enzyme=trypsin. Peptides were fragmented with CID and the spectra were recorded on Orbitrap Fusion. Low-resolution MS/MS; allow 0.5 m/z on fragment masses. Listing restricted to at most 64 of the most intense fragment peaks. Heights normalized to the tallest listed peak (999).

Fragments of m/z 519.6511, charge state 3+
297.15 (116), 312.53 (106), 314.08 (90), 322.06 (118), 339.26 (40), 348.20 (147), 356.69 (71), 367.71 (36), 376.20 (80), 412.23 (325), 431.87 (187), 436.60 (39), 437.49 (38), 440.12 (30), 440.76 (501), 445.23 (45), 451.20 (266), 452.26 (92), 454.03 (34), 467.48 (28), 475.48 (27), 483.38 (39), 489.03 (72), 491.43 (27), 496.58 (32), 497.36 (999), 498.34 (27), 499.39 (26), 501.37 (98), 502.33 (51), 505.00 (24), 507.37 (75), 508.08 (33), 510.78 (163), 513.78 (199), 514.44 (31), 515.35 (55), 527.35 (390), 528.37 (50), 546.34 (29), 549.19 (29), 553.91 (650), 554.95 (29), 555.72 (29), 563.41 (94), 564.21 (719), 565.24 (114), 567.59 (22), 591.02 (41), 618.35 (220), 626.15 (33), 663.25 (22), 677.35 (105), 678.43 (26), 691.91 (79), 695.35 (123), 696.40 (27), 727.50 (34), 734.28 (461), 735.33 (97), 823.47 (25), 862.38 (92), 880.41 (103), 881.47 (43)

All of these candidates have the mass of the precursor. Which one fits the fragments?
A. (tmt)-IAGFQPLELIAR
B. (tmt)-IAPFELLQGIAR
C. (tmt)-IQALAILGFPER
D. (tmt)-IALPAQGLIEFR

D: (tmt)-IALPAQGLIEFR. How many b and y ions does each candidate match? 1 for A, 0 for B, 2 for C and 15 for D.

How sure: 99%
Annotation:
m/z 322.06: y2 +FR
m/z 451.20: y3 +E
m/z 564.21: y4 +I
m/z 734.28: y6 +GL
m/z 367.71: y6++
m/z 862.38: y7 +Q
m/z 527.35: b3 +(tmt)-IAL
m/z 695.35: b5 +PA
m/z 348.20: b5++
m/z 823.47: b6 +Q
m/z 412.23: b6++
m/z 880.41: b7 +G
m/z 440.76: b7++
m/z 497.36: b8++ +L
m/z 553.91: b9++ +I
m/z 618.35: b10++ +E
m/z 563.41: y10-H2O++
m/z 431.87: y7++ or b7-H2O++
m/z 677.35: y5 or b5-H2O
m/z 513.78: precursor-H2O+++
m/z 452.26: y3 13C
m/z 528.37: b3 13C
m/z 565.24: y4 13C
m/z 696.40: b5 13C
m/z 735.33: y6 13C
m/z 881.47: b7 13C